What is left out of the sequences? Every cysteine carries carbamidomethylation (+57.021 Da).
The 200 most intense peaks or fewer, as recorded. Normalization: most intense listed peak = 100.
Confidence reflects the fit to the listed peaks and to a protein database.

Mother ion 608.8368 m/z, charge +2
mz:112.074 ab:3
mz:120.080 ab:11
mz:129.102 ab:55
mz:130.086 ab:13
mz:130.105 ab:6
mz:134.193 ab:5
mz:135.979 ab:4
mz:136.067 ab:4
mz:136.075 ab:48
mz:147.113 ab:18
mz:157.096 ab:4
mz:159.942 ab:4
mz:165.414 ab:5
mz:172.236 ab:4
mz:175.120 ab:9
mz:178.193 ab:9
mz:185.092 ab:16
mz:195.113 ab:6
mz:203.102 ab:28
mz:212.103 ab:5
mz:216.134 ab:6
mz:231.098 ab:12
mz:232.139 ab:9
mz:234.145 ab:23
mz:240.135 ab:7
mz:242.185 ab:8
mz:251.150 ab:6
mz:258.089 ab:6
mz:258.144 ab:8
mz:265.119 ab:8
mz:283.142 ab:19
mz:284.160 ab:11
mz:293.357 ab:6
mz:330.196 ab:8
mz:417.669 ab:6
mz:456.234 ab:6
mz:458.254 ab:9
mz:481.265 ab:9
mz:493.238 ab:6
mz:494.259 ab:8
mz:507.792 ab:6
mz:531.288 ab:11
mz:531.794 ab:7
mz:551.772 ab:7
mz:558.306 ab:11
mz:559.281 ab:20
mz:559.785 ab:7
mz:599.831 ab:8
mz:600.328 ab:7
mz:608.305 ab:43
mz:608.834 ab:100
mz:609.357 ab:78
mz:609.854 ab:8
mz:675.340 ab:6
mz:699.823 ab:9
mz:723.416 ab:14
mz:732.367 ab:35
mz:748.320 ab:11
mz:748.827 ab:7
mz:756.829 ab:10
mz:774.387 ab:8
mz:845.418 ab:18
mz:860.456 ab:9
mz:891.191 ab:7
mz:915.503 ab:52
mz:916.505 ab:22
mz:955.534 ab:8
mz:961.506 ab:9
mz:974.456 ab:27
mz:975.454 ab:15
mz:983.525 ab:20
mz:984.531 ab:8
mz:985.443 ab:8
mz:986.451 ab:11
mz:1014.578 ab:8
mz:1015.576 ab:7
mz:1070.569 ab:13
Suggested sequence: TTVPRPAPYSK
Confidence: 0.99
Elemental formula: C55H89N15O16 | Intensity explained: 48% | Bond coverage: 6 of 10 | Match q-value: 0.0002 | Source protein: Rab3 GTPase-activating protein catalytic subunit (RAB3GAP1, Q15042) | Residues: 943-953 | Precursor neutral mass: 1215.659 Da
Assignments: 147.11 y1 | 234.15 y2 | 494.26 y4 | 915.50 y8 | 458.25 y8 2+ | 1014.58 y9 | 507.79 y9 2+ | 558.31 y10 2+ | 203.10 b2 | 723.42 b7 | 983.53 b9 | 1070.57 b10 | 129.10 y1-H2O | 130.09 y1-NH3 | 216.13 y2-H2O | 185.09 b2-H2O | 284.16 b3-H2O | 955.53 a9 | 599.83 prec-H2O 2+ | 608.83 prec 2+ | 136.08 imm. Y | 130.11 y1-H2O iso1 | 600.33 prec-H2O 2+ iso1 | 916.51 y8 iso1 | 984.53 b9 iso1 | 1015.58 y9 iso1

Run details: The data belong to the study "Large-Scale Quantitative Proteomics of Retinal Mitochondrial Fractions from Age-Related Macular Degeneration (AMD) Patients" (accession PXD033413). Material from Homo sapiens was analysed. Sample details: material: retinal pigment epithelium, organelle-enriched fraction; clinical group: no AMD (Minnesota Grading System stage 1). Protein digestion was performed with trypsin. Which instrument? Orbitrap Fusion Lumos.